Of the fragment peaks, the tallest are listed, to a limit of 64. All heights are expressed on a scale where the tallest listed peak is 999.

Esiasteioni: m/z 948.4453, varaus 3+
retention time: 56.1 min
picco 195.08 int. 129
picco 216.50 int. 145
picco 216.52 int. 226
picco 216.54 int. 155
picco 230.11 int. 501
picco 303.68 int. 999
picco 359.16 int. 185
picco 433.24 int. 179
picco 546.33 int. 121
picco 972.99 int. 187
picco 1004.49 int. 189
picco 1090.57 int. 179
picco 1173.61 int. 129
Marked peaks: y4 (433.24), y5 (546.33), y10 (1090.57), y18++ (1004.49), b2 (230.11), b3 (359.16), y11-CH4SO (1173.61)
Top candidate: TQEFDSQPSETDKLM[Oxidation]TNDTIIASQK
P(correct): 0.90
Modifications: oxidation on M15; Formula: C118H191N31O48S; Monoisotopic mass: 2842.3178 Da; Matched intensity: 45%; Bonds covered: 6 of 24; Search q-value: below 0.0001; Neutral mass: 2842.314 Da; Order taken from the database: T1-Q2, F4-Q7, P8-M15, T16-I20, A22-K25

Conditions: The analysed material came from Streptococcus mutans serotype C. Recorded for this sample: material: cytoplasmic membrane; medium: Terleckyj defined medium; genotype: wild type. Protease: trypsin. The measurements were made on Q Exactive HF.